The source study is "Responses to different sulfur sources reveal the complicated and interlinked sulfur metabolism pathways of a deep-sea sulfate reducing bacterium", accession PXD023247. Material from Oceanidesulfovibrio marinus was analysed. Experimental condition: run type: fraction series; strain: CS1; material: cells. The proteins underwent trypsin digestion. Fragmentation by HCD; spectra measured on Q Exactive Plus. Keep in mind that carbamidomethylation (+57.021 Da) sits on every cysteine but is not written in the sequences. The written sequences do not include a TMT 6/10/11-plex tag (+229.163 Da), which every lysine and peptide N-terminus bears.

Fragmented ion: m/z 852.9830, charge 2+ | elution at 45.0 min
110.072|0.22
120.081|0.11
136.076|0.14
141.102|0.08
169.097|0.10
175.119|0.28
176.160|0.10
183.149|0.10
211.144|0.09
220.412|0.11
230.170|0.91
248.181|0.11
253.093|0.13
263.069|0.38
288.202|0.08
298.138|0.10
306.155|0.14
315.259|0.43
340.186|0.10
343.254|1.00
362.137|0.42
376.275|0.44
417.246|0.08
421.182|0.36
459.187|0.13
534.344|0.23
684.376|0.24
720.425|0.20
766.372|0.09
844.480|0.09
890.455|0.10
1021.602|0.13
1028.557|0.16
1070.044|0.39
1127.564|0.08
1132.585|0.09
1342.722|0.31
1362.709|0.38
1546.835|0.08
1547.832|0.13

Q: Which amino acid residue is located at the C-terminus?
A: Residue: lysine (K).

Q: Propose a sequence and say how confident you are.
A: LPEDTSIWGTK
Confidence in the match: confident

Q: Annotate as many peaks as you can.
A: intact tag = 230.170 | a1 = 315.259 | b1 = 343.254 | y1 = 376.275 | y3 = 534.344 | b4 = 684.376 | y4 = 720.425 | y10 = 1362.709